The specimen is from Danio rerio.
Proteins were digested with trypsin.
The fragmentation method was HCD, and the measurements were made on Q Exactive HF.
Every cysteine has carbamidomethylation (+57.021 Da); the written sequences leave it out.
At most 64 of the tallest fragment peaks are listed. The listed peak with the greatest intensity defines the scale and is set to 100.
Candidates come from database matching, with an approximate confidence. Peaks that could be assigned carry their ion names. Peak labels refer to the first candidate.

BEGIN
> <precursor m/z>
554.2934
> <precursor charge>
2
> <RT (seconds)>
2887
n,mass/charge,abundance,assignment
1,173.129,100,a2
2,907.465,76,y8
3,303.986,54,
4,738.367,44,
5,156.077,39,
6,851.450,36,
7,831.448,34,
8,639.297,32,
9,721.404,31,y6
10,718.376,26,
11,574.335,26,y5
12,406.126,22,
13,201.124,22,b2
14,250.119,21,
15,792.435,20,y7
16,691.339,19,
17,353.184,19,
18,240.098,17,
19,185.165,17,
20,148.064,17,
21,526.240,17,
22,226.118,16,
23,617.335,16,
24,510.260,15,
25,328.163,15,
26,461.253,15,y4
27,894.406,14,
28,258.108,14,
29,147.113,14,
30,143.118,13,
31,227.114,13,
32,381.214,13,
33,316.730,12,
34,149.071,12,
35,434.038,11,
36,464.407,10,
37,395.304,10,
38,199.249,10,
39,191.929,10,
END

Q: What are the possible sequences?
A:
1. TVDAFIQTGR (secure)
Probable second peptide in the scan: EQIVEEFSK, 2+, precursor 554.78. Ions: 147.113 -> y1, 258.108 -> b2, 381.214 -> y3, 510.260 -> y4, 639.297 -> y5, 738.367 -> y6, 851.450 -> y7